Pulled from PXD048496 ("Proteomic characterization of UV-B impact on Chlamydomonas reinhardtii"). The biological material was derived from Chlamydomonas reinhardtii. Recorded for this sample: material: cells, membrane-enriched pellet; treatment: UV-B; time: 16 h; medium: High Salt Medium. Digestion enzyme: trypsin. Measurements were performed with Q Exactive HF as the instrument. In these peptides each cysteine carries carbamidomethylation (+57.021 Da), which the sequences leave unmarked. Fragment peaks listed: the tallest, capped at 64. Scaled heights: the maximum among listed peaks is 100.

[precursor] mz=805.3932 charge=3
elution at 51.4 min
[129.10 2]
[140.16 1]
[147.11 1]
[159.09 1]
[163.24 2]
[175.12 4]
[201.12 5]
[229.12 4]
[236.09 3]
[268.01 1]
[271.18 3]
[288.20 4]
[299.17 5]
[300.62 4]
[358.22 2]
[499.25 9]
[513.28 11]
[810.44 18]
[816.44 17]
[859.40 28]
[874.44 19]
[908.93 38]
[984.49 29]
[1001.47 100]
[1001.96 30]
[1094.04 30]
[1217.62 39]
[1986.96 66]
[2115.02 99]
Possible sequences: {"DIAGAAVVGPLPERECENDVFR": "good, 90%"}
PTMs: only the fixed ones | Chemical formula: C103H164N30O35S | Theoretical neutral mass: 2413.1696 Da | Precursor error: -4.9 ppm | Matched intensity: 45% | Cleavages seen: 7 of 21 | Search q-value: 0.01 | Source protein: DUF155 domain-containing protein (CHLRE_08g374950v5, A0A2K3DHM3) | Taxon: Chlamydomonas reinhardtii | Observed mass: 2413.158 Da
Matched peaks: y1 (175.12), a2 (201.12), b2 (229.12), GAAV internal (299.17), b6 (499.25), y14++ (859.40), y15++ (908.93), y17 (1986.96), y19 (2115.02)